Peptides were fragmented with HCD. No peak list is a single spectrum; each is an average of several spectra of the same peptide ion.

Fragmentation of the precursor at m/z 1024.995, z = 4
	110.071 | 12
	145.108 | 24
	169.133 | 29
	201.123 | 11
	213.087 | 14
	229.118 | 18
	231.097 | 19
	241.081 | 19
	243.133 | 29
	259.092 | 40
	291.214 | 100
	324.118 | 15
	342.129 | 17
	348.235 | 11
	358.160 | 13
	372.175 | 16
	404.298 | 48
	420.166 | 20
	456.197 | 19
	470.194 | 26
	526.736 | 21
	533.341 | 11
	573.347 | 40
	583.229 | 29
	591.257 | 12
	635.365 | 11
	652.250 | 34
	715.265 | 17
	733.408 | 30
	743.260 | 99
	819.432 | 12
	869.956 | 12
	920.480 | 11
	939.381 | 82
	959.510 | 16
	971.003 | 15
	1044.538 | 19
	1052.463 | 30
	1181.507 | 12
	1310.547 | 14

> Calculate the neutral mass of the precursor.
4095.951 Da, where the mass equals 4 times (m/z − 1.00728).

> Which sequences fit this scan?
[+144.1021]-C[+57.0215]DYC[+57.0215]PVIEEVEETQLFTTTGDK[+144.1021]NTNETTEIK[+144.1021], 99%

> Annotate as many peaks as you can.
y1 (291.214), b4 (743.260), b6 (939.381), y2 (404.298), int(EE) (259.092), b7 (1052.463), y10^2 (733.408), int(IE) (243.133), b3 (583.229), intact tag (145.108), b2 (420.166), y16^2 (1044.538), int(ET) (231.097), int(EE-H2O) (241.081), int(EV) (229.118), a4 (715.265), int(IEE) (372.175), y15^2 (971.003), b9 (1310.547), int(ET-H2O) (213.087), int(EEV) (358.160), y12^2 (819.432), y13^2 (869.956), b8 (1181.507), y14^2 (920.480), y3 (533.341), int(EV-CO) (201.123)